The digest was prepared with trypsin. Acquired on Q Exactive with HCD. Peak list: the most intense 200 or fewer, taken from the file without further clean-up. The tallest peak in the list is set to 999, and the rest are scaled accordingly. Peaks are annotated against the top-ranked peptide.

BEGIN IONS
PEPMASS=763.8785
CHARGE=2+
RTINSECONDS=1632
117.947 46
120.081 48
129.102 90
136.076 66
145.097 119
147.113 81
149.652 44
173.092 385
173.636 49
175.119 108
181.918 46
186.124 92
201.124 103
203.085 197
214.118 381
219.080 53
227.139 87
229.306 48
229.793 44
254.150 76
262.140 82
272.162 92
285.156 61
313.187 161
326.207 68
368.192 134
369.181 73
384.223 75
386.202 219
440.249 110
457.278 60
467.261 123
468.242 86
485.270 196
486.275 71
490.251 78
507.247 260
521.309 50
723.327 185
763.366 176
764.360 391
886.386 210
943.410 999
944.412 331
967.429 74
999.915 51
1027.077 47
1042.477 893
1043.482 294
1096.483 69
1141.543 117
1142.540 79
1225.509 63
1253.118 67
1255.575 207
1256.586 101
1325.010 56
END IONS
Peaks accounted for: {"943.410": "y9", "1042.477": "y10", "173.092": "b2", "214.118": "int(VN)", "944.412": "y9+i", "1043.482": "y10+i", "507.247": "y5", "386.202": "b4", "886.386": "y8", "1255.575": "y12", "485.270": "b5", "723.327": "y7", "313.187": "int(VNV)", "368.192": "b4-H2O", "467.261": "b5-H2O", "145.097": "a2", "1141.543": "y11", "175.119": "y1", "1256.586": "y12+i", "272.162": "b3", "186.124": "int(VN-CO)", "468.242": "b5-NH3", "1142.540": "y11+i", "254.150": "b3-H2O", "384.223": "int(AVNV)", "369.181": "b4-NH3", "486.275": "b5+i", "136.076": "imm(Y)", "285.156": "int(AVN)", "457.278": "a5"}
Match: TAVNVVGYTDSTGSR
Est. probability: 99%
Modified residues: none
Formula: C63H103N19O25
Mass error: +3.4 ppm
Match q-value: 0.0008
Observed mass: 1525.742 Da